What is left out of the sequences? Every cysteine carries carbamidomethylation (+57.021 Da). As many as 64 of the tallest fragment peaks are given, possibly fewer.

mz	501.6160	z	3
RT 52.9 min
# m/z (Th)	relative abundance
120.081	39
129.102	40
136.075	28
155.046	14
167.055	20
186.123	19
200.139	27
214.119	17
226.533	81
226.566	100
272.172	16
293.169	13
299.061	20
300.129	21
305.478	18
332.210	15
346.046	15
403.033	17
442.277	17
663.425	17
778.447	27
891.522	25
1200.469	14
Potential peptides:
1. GNQVNVIDFGLAKK (prob. 90%)
Elemental formula: C67H111N19O20 | Calculated mass: 1501.8253 Da | Precursor error: +0.6 ppm | Bonds covered: 4 of 13 | Observed mass: 1501.826 Da
Fragment matches: immonium F 120.081, y1-H2O 129.102, b2-NH3 155.046, b3 300.129, y6++ 332.210, y6 663.425, y7 778.447, y8 891.522

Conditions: The sample was sourced from Fomitopsis pinicola. Digestion: trypsin. Recorded on Orbitrap Exploris 480.